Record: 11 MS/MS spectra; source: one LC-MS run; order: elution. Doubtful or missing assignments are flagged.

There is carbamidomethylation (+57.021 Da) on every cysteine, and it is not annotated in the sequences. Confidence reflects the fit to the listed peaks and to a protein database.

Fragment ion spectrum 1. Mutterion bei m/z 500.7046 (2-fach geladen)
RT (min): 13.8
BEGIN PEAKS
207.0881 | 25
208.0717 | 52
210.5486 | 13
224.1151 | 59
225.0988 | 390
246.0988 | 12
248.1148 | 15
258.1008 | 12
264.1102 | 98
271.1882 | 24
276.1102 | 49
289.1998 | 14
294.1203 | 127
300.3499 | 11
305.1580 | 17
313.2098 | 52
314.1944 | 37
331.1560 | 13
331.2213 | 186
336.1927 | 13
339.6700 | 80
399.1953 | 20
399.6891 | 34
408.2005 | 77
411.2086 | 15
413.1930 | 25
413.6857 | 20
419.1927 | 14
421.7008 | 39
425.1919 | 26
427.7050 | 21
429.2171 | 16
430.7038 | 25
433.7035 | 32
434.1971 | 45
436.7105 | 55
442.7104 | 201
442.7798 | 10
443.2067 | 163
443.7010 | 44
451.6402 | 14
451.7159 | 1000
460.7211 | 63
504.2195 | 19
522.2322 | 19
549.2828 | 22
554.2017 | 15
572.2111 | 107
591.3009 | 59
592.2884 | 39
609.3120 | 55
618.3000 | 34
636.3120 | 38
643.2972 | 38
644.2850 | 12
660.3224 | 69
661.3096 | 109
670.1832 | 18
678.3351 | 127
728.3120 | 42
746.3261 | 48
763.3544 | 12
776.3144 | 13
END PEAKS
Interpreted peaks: 331.2213 y2; 609.3120 y4; 305.1580 y4(2+); 776.3144 y5; 225.0988 b2; 670.1832 b5; 313.2098 y2-H2O; 314.1944 y2-NH3; 429.2171 y3-NH3; 591.3009 y4-H2O; 592.2884 y4-NH3; 678.3351 y5-H3PO4; 339.6700 y5-H3PO4(2+); 408.2005 y6-H3PO4(2+); 207.0881 b2-H2O; 294.1203 b3-H3PO4; 572.2111 b5-H3PO4; 728.3120 b6-H3PO4; 451.7159 precursor-H3PO4(2+)
Peptide: SHS[+79.9663]YDRR - confident
Elemental formula: C37H58N15O16P

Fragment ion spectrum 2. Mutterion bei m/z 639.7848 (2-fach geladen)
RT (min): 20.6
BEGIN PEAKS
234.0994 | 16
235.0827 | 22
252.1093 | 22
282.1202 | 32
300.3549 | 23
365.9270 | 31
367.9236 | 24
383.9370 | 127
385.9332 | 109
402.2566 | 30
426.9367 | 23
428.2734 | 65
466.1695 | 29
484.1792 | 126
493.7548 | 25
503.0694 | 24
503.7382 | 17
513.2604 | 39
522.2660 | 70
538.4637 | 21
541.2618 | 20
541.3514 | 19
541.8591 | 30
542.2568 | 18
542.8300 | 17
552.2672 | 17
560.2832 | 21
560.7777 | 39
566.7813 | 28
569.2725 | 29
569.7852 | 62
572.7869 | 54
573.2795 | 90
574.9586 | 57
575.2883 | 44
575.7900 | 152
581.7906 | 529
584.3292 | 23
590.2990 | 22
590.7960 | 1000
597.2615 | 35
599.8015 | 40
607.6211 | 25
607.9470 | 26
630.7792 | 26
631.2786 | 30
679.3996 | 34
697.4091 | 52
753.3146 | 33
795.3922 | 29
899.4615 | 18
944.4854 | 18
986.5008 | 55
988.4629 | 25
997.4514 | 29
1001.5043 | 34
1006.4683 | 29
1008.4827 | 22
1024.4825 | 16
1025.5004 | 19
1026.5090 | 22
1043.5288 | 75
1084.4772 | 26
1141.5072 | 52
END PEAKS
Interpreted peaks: 428.2734 y3; 795.3922 y6; 997.4514 y8; 1084.4772 y9; 1141.5072 y10; 282.1202 b3; 484.1792 b5; 597.2615 b6; 584.3292 y5-H3PO4; 697.4091 y6-H3PO4; 899.4615 y8-H3PO4; 986.5008 y9-H3PO4; 493.7548 y9-H3PO4(2+); 1043.5288 y10-H3PO4; 522.2660 y10-H3PO4(2+); 466.1695 b5-H2O; 753.3146 b8-H3PO4; 1006.4683 b10-H3PO4; 503.7382 b10-H3PO4(2+); 569.2725 a6; 590.7960 precursor-H3PO4(2+); 630.7792 precursor-H2O(2+); 631.2786 precursor-NH3(2+)
Peptide: HGSSDISS[+79.9663]PRR - likely / HGSSDIS[+79.9663]SPRR - unlikely
These differ only in where the modification sits.

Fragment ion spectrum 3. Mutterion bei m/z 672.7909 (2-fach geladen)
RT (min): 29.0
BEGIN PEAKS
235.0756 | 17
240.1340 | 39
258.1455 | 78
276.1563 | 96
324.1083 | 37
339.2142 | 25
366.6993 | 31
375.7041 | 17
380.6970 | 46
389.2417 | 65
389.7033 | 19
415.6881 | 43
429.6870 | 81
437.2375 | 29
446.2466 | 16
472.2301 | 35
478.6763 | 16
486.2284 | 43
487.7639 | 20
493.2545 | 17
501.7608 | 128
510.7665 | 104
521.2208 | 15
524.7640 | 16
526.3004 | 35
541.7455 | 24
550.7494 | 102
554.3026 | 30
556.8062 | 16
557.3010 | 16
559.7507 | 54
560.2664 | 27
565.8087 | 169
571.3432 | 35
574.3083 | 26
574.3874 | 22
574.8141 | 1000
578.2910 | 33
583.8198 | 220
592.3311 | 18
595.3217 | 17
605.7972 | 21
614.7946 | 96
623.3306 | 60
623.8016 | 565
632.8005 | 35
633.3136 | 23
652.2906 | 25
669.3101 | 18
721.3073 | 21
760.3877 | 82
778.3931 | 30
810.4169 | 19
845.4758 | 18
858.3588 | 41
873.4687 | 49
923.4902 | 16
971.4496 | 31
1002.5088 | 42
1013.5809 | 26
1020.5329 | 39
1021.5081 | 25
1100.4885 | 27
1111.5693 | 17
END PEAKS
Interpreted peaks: 276.1563 y2; 389.2417 y3; 526.3004 y4; 324.1083 b2; 652.2906 b5; 478.6763 b7(2+); 258.1455 y2-H2O; 595.3217 y5-H3PO4; 810.4169 y7-H3PO4; 923.4902 y8-H3PO4; 339.2142 b3-H3PO4; 521.2208 b4-NH3; 554.3026 b5-H3PO4; 721.3073 b6-H3PO4; 858.3588 b7-H3PO4; 429.6870 b7-H3PO4(2+); 971.4496 b8-H3PO4; 486.2284 b8-H3PO4(2+); 1100.4885 b9-H3PO4; 550.7494 b9-H3PO4(2+); 623.8016 precursor-H3PO4(2+)
Peptide: RS[+79.9663]LTNS[+79.9663]HLEK - confident
Elemental formula: C49H87N17O23P2

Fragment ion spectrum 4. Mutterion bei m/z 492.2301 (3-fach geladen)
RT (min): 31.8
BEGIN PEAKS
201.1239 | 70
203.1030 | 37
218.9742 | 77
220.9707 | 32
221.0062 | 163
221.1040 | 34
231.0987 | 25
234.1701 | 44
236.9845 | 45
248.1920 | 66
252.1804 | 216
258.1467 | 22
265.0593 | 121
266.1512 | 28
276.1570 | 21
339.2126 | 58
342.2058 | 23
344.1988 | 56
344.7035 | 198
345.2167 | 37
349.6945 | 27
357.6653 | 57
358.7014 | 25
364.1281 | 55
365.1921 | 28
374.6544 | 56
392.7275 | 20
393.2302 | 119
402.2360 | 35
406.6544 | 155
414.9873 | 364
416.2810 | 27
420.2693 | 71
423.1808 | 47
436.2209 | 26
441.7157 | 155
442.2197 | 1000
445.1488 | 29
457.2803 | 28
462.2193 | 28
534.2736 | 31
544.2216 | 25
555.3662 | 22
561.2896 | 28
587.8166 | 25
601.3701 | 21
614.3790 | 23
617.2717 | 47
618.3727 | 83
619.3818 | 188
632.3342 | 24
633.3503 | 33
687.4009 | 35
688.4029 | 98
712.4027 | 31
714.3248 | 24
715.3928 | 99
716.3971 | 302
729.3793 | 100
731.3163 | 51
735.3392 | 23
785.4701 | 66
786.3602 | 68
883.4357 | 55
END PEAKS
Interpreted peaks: 276.1570 y2; 203.1030 y3(2+); 462.2193 y4; 561.2896 y5; 632.3342 y6; 729.3793 y7; 365.1921 y7(2+); 258.1467 y2-H2O; 587.8166 y11-H3PO4(2+); 423.1808 b4-H3PO4
Peptide: AMHT[+79.9663]PKPAVGEEK - probable
Elemental formula: C60H100N17O22PS

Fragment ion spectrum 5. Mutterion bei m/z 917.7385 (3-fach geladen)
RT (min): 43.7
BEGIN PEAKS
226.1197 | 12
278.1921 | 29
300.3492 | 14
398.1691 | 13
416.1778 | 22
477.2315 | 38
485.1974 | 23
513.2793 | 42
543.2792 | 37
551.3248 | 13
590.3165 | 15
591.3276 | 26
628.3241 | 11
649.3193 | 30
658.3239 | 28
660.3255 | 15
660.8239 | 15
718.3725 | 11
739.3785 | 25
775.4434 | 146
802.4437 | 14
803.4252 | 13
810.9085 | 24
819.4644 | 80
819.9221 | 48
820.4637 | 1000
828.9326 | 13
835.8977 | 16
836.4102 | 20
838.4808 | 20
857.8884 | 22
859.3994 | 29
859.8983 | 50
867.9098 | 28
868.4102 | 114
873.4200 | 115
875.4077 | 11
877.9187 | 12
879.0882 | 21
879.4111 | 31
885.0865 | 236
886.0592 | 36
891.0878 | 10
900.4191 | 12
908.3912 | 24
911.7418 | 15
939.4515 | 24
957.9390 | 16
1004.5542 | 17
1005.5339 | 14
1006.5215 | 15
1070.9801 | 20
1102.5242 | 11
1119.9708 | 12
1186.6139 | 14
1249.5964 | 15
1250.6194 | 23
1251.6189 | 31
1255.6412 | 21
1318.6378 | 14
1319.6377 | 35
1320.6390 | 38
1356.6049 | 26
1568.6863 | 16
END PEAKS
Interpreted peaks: 513.2793 y5; 739.3785 y7; 868.4102 y8; 939.4515 y9; 1356.6049 y14; 1568.6863 y16; 628.3241 b5; 1119.9708 b21(2+); 543.2792 b10-H3PO4(2+); 649.3193 b12-H3PO4(2+); 857.8884 b17-H3PO4(2+); 957.9390 b19-H3PO4(2+); 1070.9801 b21-H3PO4(2+); 885.0865 precursor-H3PO4(3+); 911.7418 precursor-H2O(3+)
Peptide: RREEGPPPPS[+79.9663]PDGASSDAEPEPPSGR - probable
Elemental formula: C110H172N35O46P

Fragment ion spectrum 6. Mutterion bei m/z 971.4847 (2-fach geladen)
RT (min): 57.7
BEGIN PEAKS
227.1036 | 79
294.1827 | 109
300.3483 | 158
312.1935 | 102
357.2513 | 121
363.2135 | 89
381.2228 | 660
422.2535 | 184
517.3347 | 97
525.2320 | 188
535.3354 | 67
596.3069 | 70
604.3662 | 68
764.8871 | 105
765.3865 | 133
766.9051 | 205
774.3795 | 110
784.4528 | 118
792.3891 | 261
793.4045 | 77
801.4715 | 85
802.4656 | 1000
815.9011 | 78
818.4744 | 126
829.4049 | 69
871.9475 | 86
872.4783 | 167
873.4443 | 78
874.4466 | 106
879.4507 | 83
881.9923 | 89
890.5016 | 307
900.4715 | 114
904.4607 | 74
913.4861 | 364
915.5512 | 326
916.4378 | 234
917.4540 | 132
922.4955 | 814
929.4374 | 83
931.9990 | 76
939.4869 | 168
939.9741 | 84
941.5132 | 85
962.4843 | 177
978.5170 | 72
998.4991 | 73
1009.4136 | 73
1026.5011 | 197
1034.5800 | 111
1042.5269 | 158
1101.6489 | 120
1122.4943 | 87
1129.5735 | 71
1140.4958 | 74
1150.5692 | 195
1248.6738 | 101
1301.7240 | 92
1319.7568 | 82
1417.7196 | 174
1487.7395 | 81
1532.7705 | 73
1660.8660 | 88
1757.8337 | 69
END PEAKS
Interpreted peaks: 357.2513 y3; 916.4378 y8; 1150.5692 y10; 1417.7196 y13; 1757.8337 y16; 879.4507 y16(2+); 525.2320 b5; 792.3891 b8; 1026.5011 b10; 818.4744 y8-H3PO4; 1319.7568 y13-H3PO4; 764.8871 y14-NH3(2+); 774.3795 b8-H2O; 1487.7395 b15-H3PO4; 922.4955 precursor-H3PO4(2+); 962.4843 precursor-H2O(2+); 765.3865 y14-NH3(2+) iso1
Peptide: SPPDQPAVPHPPPST[+79.9663]PIK - possible / SPPDQPAVPHPPPS[+79.9663]TPIK - unlikely
These differ only in where the modification sits.

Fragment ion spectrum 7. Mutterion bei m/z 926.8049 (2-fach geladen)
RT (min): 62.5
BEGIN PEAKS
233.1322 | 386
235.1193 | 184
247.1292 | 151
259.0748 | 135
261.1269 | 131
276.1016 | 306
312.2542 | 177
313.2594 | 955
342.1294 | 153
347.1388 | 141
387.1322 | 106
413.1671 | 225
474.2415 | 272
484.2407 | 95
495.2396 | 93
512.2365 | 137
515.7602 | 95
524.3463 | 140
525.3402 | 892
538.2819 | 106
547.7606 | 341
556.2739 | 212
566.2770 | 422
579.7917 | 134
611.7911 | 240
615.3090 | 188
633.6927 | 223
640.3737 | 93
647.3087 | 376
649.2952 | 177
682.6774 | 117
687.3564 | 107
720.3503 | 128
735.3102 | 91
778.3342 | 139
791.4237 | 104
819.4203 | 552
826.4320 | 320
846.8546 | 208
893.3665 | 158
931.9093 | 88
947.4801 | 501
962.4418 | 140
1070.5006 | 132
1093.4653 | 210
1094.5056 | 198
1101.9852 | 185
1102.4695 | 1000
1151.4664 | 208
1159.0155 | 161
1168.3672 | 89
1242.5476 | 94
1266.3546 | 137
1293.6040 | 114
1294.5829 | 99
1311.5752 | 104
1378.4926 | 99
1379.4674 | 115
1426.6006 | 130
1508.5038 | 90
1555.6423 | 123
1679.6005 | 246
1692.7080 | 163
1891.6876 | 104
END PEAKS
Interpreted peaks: 247.1292 y2; 682.6774 b11(2+); 1266.3546 b11-H3PO4; 633.6927 b11-H3PO4(2+); 1379.4674 b12-H3PO4; 1508.5038 b13-H3PO4
Peptide: NS[+79.9663]ATCHSEDS[+79.9663]DLEID - unlikely / NS[+79.9663]ATCHS[+79.9663]EDSDLEID - unlikely / NSAT[+79.9663]CHSEDS[+79.9663]DLEID - unlikely / NSAT[+79.9663]CHS[+79.9663]EDSDLEID - unlikely
These differ only in where the modification sits.

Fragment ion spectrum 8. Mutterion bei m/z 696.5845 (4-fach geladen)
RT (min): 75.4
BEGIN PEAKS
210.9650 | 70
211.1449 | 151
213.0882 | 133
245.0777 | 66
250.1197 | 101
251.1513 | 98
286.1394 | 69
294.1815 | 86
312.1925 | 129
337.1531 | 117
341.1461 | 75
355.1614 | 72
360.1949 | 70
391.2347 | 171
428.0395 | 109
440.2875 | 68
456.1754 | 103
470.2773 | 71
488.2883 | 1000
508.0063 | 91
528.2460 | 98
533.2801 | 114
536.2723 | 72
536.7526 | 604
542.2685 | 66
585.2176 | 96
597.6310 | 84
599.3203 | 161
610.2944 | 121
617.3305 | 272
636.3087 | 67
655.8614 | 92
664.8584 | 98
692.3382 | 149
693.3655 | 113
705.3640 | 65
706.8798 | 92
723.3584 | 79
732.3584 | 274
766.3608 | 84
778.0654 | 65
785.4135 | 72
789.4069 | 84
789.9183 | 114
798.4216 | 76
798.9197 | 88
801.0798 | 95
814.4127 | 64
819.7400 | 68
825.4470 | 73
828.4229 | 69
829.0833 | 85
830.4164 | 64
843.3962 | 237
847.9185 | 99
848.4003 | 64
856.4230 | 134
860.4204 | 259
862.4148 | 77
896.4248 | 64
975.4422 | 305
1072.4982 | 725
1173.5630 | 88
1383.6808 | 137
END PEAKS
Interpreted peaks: 294.1815 y2; 391.2347 y3; 488.2883 y4; 617.3305 y5; 732.3584 y6; 860.4204 y7; 975.4422 y8; 1072.4982 y9; 536.7526 y9(2+); 1383.6808 y12; 692.3382 y12(2+); 286.1394 b3; 856.4230 b15(2+); 470.2773 y4-H2O; 599.3203 y5-H2O; 843.3962 y7-NH3; 355.1614 b4-H3PO4; 896.4248 b16-NH3(2+); 211.1449 internal-PL; 213.0882 internal-PD; 245.0777 internal-DE; 251.1513 internal-HL; 312.1925 internal-PLT; 341.1461 internal-PDQ; 440.2875 internal-KPLT; 456.1754 internal-PDQD; 585.2176 internal-PDQDE
Peptide: SPTS[+79.9663]PSHLTHFKPLTPDQDEPPFK - likely / S[+79.9663]PTSPSHLTHFKPLTPDQDEPPFK - unlikely / SPTSPS[+79.9663]HLTHFKPLTPDQDEPPFK - unlikely / SPTSPSHLT[+79.9663]HFKPLTPDQDEPPFK - unlikely
These differ only in where the modification sits.

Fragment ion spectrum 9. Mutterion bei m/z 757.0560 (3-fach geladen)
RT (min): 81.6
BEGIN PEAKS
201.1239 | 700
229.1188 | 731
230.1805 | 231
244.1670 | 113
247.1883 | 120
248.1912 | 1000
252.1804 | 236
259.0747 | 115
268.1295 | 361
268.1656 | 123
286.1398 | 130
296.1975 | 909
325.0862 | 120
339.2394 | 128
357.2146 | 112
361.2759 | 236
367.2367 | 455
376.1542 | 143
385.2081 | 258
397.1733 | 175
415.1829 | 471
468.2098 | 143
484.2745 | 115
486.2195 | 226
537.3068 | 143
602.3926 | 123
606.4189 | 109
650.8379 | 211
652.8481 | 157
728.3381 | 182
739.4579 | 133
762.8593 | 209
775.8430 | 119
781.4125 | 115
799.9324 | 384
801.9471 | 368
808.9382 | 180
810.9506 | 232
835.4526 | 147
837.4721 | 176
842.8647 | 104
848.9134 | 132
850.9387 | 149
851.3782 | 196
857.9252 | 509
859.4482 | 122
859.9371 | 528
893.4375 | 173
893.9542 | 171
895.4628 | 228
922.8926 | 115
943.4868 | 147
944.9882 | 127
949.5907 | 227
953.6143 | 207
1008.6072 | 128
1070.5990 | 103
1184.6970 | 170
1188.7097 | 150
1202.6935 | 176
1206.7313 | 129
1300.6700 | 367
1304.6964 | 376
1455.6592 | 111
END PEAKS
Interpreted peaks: 602.3926 y5; 739.4579 y6; 949.5907 y8; 1300.6700 y11; 650.8379 y11(2+); 857.9252 y15(2+); 893.4375 y16(2+); 286.1398 b3; 385.2081 b4; 484.2745 b5; 1202.6935 y11-H3PO4; 808.9382 y15-H3PO4(2+); 848.9134 y15-H2O(2+); 268.1295 b3-H2O; 537.3068 b6-H2O; 357.2146 a4; 268.1656 internal-VAP; 296.1975 internal-PVV; 367.2367 internal-PVVA; 415.1829 internal-PTSE
Peptide: TSPVVAPTSEPSS[+79.9663]PLHTQLLK - likely / TSPVVAPTSEPS[+79.9663]SPLHTQLLK - unlikely
These differ only in where the modification sits.

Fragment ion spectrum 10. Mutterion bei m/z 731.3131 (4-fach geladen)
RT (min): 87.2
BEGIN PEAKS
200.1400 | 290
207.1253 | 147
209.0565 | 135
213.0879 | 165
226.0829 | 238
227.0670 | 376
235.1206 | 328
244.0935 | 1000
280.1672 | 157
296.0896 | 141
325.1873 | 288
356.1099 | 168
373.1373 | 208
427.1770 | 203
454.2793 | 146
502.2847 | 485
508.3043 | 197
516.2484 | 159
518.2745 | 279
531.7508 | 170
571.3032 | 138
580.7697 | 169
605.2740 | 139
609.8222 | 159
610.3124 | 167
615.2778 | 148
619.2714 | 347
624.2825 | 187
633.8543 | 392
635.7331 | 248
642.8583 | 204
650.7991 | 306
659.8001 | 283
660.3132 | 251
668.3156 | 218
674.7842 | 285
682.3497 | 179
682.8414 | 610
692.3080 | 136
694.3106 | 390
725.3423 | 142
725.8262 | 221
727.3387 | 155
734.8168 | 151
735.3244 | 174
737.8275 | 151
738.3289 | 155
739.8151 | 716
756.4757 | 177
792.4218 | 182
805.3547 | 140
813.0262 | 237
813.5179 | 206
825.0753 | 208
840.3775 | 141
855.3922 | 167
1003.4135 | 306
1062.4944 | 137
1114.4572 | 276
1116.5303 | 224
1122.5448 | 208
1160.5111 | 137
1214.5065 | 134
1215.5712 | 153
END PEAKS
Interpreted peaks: 502.2847 y4; 1214.5065 y10; 725.8262 y12(2+); 244.0935 b2; 373.1373 b3; 571.3032 y5-H3PO4; 427.1770 y6-H2O(2+); 1116.5303 y10-H3PO4; 1160.5111 y19-H2O(2+); 226.0829 b2-H2O; 227.0670 b2-NH3; 356.1099 b3-NH3
Peptide: DQEPDVHYDFEPHVSANAW[+15.9949]S[+79.9663]PVMR - possible / DQEPDVHYDFEPHVSANAWS[+79.9663]PVM[+15.9949]R - possible
These differ only in where the modification sits.

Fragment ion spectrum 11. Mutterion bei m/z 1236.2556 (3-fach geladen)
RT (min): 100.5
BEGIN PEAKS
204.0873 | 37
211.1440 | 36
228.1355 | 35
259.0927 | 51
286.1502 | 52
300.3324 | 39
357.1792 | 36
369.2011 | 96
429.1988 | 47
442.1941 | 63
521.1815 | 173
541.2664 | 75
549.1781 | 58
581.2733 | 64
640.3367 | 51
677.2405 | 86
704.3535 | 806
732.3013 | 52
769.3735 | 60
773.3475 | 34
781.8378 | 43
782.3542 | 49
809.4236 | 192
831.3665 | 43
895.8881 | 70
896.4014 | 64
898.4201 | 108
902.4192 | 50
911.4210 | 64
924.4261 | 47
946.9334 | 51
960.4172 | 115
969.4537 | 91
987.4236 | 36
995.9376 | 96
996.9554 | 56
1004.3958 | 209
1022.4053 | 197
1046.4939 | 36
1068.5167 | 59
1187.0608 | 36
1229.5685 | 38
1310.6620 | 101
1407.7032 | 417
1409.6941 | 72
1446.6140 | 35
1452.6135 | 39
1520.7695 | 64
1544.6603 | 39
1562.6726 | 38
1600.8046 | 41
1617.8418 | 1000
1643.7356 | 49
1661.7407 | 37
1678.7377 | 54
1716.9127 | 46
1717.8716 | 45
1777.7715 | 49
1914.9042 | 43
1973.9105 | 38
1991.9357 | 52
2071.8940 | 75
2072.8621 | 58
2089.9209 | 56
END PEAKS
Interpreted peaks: 369.2011 y3; 1310.6620 y12; 1407.7032 y13; 704.3535 y13(2+); 1520.7695 y14; 1617.8418 y15; 809.4236 y15(2+); 1716.9127 y16; 286.1502 b2; 1022.4053 b8; 732.3013 b12(2+); 1562.6726 b13; 781.8378 b13(2+); 1661.7407 b14; 831.3665 b14(2+); 895.8881 b15(2+); 960.4172 b16(2+); 995.9376 b17(2+); 2089.9209 b18; 782.3542 y7-H2O; 1068.5167 y10-NH3; 1600.8046 y15-NH3; 581.2733 b5-H3PO4; 924.4261 b8-H3PO4; 1004.3958 b8-H2O; 1544.6603 b13-H2O; 1643.7356 b14-H2O; 911.4210 b16-H3PO4(2+); 946.9334 b17-H3PO4(2+); 987.4236 b17-NH3(2+); 1991.9357 b18-H3PO4; 2071.8940 b18-H2O; 2072.8621 b18-NH3; 211.1440 internal-PL; 228.1355 internal-QV; 259.0927 internal-EE; 357.1792 internal-EQV; 429.1988 internal-VEEA; 442.1941 internal-PSEQ; 541.2664 internal-PSEQV; 640.3367 internal-PSEQVV
Peptide: ERPES[+79.9663]PM[+15.9949]VPSEQVVEEAVPLPPQALTTSQDGHR - probable
Elemental formula: C154H249N44O58PS

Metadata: The biological material was derived from Homo sapiens. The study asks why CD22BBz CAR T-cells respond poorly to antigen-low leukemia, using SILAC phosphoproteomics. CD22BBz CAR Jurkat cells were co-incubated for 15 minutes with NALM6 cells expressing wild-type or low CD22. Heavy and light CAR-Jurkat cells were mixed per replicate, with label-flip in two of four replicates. Conditions of this sample: strain: Jurkat (CD22BBz CAR clone) co-incubated with NALM6; material: cells; time: 15 min co-incubation; extract: phosphopeptides (TiO2 and Fe-NTA enrichment); fraction: high pH fraction 11. Enzymatic digestion was performed using trypsin. Recorded with HCD fragmentation (instrument: Q Exactive HF-X).